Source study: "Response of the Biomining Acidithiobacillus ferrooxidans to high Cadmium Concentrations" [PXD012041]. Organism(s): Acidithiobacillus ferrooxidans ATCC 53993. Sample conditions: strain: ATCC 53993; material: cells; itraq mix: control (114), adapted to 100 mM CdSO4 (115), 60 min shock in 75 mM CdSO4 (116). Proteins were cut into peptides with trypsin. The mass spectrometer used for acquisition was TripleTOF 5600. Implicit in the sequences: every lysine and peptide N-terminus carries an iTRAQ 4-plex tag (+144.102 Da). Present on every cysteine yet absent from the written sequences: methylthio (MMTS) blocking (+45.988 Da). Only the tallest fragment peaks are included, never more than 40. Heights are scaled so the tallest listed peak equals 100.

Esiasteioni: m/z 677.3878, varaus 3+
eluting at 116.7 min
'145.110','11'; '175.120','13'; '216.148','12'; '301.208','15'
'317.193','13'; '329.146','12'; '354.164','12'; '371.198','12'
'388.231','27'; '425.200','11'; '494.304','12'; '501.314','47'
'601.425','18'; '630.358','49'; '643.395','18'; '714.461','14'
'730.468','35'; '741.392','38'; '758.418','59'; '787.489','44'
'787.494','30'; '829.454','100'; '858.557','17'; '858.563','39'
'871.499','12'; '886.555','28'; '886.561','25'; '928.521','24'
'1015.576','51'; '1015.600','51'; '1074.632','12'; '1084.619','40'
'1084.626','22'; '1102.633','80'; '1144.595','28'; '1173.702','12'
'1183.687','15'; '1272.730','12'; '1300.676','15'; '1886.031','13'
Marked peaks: y1 at 175.120, y3 at 317.193, y4 at 388.231, y5 at 501.314, y6 at 630.358, y7 at 758.418, y8 at 829.454, y9 at 928.521, y11 at 1144.595, y13 at 1300.676, b1 at 216.148, b3 at 601.425, b4 at 730.468, b5 at 787.489, b6 at 886.561, b7 at 1015.600, b8 at 1102.633, b10 at 1272.730, y4-NH3 at 371.198, y7-NH3 at 741.392, b8-H2O at 1084.626, b9-H2O at 1183.687, a6 at 858.563, a8 at 1074.632, precursor^2+ at 1015.576, AQE internal at 329.146, whole tag at 145.110
Best match: ALKEGVESVAQELAAAR
ID confidence: 99%
Runners-up: none close
PTMs: only the fixed ones; Error: +0.2 ppm; Explained intensity: 79%; From protein: 5-methyltetrahydropteroyltriglutamate--homocysteine methyltransferase (metE, B5ELU7); Residues: 388-404; Organism: Acidithiobacillus ferrooxidans; Neutral mass: 2029.142 Da